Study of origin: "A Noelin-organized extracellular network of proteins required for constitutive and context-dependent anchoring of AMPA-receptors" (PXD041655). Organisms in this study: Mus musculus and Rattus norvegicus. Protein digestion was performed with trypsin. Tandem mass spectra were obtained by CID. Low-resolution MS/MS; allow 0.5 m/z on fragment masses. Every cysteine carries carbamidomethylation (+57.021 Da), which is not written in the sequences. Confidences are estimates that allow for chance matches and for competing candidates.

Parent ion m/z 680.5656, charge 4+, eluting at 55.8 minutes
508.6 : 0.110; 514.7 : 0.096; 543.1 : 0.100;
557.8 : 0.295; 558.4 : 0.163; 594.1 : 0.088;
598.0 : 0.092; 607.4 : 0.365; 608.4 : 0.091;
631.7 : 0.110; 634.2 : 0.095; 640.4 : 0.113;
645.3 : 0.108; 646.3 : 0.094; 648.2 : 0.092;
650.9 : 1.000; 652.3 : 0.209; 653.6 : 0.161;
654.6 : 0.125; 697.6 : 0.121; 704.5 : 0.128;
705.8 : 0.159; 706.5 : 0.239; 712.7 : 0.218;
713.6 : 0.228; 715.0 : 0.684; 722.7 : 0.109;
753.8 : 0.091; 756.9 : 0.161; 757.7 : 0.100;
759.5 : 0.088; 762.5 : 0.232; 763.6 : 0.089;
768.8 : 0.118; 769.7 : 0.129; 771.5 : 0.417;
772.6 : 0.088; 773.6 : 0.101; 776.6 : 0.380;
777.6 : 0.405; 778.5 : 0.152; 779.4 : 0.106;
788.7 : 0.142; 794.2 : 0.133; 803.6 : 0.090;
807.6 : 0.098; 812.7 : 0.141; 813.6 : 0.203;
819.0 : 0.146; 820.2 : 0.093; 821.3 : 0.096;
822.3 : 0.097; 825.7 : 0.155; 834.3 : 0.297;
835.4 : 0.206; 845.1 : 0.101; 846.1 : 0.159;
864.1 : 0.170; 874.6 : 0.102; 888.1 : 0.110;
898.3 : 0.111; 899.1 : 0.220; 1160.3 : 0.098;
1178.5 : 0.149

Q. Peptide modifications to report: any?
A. None to report.

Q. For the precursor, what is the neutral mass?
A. Using (m/z − 1.00728) × 4, the mass is 2718.233 Da.

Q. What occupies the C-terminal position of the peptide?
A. R = arginine.

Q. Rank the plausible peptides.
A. YTYDYDGDGQLQSVAVNDRPTWR, 0.99

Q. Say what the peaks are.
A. 607.4 -> y10^2+ | 650.9 -> y11^2+ | 715.0 -> y12^2+ | 753.8 -> b13^2+ | 771.5 -> y13^2+ | 803.6 -> b14^2+ | 821.3 -> b6 | 864.1 -> y15^2+ | 1178.5 -> b10

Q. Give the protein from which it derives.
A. Teneurin-2 (Tenm2, Q9WTS5, Mus musculus), residues 2191 to 2213; the same sequence is also encoded elsewhere (other genes: 1).